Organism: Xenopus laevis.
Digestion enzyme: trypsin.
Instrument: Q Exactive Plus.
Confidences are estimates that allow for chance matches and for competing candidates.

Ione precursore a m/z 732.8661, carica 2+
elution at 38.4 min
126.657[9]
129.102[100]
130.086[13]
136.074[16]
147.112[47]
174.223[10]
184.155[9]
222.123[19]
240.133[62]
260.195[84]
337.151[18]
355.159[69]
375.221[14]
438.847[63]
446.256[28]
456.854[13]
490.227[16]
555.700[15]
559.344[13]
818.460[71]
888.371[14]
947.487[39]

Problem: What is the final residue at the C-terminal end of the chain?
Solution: K = lysine.

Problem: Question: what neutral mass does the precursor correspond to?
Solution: The neutral mass is 1463.718 Da, from (m/z − 1.00728) × 2.

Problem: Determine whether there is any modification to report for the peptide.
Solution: Yes, the peptide is modified: cyclisation to pyroglutamate on the N-terminus.

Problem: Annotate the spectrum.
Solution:
mz,ion
129.102,y1-H2O
130.086,y1-NH3
136.074,Y immonium
147.112,y1
222.123,b2-H2O
240.133,b2
260.195,y2
337.151,b3-H2O
355.159,b3
375.221,y3
446.256,y4
559.344,y5
818.460,y8
888.371,b8-H2O
947.487,y9

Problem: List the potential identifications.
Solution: [-17.0265]-QKDYESATLADIK
Estimated probability: 99%
Runners-up: none found

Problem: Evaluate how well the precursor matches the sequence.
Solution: The calculated m/z comes out at 732.8645, for an error of +2.2 ppm.

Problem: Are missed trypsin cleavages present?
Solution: The missed-cleavage count is 1, with no cut after K2.